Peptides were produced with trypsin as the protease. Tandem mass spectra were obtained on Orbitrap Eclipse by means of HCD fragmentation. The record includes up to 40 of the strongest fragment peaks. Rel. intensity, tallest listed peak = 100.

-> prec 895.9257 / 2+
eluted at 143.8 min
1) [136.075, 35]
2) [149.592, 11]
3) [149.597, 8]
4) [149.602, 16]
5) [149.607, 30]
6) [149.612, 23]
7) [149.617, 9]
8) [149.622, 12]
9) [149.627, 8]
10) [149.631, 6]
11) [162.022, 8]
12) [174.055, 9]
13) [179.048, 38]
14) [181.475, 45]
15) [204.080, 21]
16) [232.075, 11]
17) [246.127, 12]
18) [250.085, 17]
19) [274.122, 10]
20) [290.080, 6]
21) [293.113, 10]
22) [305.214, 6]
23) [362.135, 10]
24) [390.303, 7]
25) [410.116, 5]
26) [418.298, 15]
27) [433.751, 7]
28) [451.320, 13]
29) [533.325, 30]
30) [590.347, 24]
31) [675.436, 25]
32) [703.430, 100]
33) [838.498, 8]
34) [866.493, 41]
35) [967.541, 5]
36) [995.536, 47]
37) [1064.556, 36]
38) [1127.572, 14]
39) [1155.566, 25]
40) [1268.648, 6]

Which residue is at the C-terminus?
Cysteine [C].

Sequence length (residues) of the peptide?
It contains 12 residues.

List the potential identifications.
[+304.2071]-LDGLYEC[+57.0215]ILC[+57.0215]AC[+57.0215]
ID confidence: 99%

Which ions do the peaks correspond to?
136.08 immonium Y, 179.05 y1, 232.08 y2-18, 246.13 internal C[+57.0215]I-28, 250.09 y2, 274.12 internal C[+57.0215]I, 290.08 internal EC[+57.0215], 293.11 internal YE, 305.21 cleaved tag, 390.30 a1, 410.12 y3, 418.30 b1, 533.33 b2, 590.35 b3, 675.44 a4, 703.43 b4, 838.50 a5, 866.49 b5, 967.54 a6, 995.54 b6, 1127.57 a7, 1155.57 b7, 1268.65 b8

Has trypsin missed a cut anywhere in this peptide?
No site was missed.